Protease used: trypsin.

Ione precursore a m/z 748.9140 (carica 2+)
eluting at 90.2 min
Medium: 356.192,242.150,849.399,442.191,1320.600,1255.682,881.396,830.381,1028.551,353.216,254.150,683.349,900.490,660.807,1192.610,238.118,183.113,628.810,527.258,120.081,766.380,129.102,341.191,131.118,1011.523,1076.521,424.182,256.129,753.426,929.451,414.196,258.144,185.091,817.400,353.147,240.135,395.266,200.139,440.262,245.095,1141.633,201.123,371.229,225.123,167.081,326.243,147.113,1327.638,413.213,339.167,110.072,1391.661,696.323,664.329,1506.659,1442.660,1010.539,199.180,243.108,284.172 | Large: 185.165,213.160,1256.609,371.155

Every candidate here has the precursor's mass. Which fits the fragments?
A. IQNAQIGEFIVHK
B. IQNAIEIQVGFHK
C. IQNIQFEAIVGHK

C, i.e. IQNIQFEAIVGHK. For the b and y ions, the match counts are 6 for A, 6 for B and 11 for C.

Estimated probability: 99%
Fragment assignments:
| m/z | ion |
|---|---|
| 356.192 | b3 |
| 242.150 | b2 |
| 1255.682 | y11 |
| 1028.551 | y9 |
| 900.490 | y8 |
| 120.081 | imm. F |
| 129.102 | y1-H2O |
| 341.191 | y3 |
| 1011.523 | y9-NH3 |
| 753.426 | y7 |
| 440.262 | y4 |
| 1141.633 | y10 |
| 225.123 | b2-NH3 |
| 147.113 | y1 |
| 339.167 | b3-NH3 |
| 110.072 | imm. H |
| 1010.539 | y9-H2O |
| 284.172 | y2 |